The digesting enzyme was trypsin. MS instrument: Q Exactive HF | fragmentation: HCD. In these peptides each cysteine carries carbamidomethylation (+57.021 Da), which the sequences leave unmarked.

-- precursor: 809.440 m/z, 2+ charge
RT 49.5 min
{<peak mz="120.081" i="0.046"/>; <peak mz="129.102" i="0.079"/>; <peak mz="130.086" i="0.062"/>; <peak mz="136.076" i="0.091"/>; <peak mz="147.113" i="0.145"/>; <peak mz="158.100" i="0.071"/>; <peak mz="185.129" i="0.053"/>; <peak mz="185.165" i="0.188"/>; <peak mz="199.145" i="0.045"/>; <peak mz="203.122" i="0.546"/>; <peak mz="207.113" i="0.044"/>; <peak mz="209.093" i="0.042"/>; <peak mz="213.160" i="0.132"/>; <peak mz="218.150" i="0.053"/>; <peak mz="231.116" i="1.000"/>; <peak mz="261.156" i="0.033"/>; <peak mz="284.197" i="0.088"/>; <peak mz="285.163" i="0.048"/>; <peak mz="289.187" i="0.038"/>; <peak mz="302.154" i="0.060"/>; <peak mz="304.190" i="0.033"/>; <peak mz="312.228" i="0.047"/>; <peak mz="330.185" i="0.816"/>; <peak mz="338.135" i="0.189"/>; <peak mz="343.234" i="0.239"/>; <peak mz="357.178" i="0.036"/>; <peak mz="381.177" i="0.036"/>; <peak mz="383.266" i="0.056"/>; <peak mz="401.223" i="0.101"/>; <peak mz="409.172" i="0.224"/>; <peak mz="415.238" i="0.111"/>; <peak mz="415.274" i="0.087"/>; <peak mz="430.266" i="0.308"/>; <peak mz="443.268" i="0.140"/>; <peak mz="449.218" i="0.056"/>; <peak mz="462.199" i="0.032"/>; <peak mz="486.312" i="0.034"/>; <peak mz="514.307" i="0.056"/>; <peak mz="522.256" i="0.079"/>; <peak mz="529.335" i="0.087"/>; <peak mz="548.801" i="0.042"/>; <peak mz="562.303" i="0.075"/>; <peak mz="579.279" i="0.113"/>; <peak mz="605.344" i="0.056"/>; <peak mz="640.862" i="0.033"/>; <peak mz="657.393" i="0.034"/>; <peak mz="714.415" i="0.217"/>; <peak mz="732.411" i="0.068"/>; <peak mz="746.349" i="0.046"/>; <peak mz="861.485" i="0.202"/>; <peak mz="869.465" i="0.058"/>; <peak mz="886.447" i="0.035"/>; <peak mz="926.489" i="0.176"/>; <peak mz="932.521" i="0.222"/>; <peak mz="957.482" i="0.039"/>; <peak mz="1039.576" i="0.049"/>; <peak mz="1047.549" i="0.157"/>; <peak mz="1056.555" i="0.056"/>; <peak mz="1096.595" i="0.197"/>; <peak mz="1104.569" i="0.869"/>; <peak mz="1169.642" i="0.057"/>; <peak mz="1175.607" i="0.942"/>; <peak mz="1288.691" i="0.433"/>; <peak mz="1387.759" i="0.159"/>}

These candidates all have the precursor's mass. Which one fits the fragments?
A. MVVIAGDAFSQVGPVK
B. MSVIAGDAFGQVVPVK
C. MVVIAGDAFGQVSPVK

C
b and y ion matches: 14 for A, 2 for B and 17 for C.

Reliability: 99%
Peaks accounted for: 120.08 (imm F), 129.10 (y1-H2O), 130.09 (y1-NH3), 147.11 (y1), 185.13 (internal-IA), 185.17 (internal-VI-CO), 199.15 (internal-VV), 203.12 (a2), 213.16 (internal-VI), 231.12 (b2), 284.20 (internal-VIA), 312.23 (internal-VVI), 330.19 (b3), 343.23 (y3), 357.18 (internal-IAGD), 383.27 (internal-VVIA), 415.27 (a4), 430.27 (y4), 443.27 (b4), 486.31 (a5), 514.31 (b5), 529.34 (y5), 657.39 (y6), 714.42 (y7), 861.49 (y8), 886.45 (b9-H2O), 932.52 (y9), 1047.55 (y10), 1104.57 (y11), 1175.61 (y12), 1288.69 (y13), 1387.76 (y14)